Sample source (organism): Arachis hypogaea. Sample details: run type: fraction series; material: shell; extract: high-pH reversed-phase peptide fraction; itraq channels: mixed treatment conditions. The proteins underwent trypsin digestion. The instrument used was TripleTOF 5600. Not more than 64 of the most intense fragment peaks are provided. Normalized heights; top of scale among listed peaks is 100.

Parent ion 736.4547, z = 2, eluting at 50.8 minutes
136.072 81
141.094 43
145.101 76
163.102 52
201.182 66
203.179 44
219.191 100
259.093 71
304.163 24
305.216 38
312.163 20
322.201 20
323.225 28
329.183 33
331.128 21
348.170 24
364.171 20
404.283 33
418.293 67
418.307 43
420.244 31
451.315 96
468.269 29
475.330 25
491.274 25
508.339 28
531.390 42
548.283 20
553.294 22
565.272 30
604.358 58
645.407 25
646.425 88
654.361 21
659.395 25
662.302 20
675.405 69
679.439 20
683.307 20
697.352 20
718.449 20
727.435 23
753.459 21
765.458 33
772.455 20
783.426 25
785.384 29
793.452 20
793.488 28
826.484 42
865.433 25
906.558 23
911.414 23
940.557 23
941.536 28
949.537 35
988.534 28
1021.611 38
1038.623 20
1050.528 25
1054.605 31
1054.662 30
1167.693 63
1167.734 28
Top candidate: (+304.21)-LLDFLDK(+304.21)
Estimated probability: 0.50
Also possible: (+304.21)-IIDFLDK(+304.21), probability 0.50
These differ only by I and L, which have the same mass.
Measured neutral mass: 1470.895 Da
Ion assignments for the leading candidate:
b1 418.293
y1 451.315
b2 531.390
y3 679.439
precursor-H2O^2 727.435
b4 793.488
y4 826.484
b5 906.558
y5 941.536
y6 1054.605